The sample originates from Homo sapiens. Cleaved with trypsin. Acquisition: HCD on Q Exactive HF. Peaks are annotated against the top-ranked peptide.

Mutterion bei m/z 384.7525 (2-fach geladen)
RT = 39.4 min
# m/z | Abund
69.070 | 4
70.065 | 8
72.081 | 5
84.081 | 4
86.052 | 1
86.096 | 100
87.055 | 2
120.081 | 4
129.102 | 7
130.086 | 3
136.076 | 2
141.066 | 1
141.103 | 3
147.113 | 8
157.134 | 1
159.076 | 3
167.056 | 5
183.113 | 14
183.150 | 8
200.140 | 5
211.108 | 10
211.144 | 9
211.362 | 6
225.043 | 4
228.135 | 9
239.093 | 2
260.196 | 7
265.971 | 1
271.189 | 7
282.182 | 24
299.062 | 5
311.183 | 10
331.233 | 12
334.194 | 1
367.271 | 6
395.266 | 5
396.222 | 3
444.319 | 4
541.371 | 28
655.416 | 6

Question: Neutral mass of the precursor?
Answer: Evaluating 2 × (m/z − 1.00728) gives 767.490 Da.

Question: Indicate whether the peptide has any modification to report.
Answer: No, there is none to report.

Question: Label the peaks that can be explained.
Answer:
* 147.113 = y_1 +K
* 260.196 = y_2 +L
* 331.233 = y_3 +A
* 444.319 = y_4 +L
* 541.371 = y_5 +P
* 271.189 = y_5^2
* 655.416 = y_6 +N
* 228.135 = b_2 +IN
* 129.102 = y_1-H2O
* 130.086 = y_1-NH3
* 211.108 = b_2-NH3
* 200.140 = a_2
* 183.150 = int. PL-CO
* 211.144 = int. PL
* 282.182 = int. PLA
* 395.266 = int. PLAL
* 396.222 = int. NPLA
* 70.065 = imm. P
* 84.081 = imm. K-NH3
* 86.096 = imm. L/I
* 87.055 = imm. N

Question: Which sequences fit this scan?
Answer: INPLALK 0.99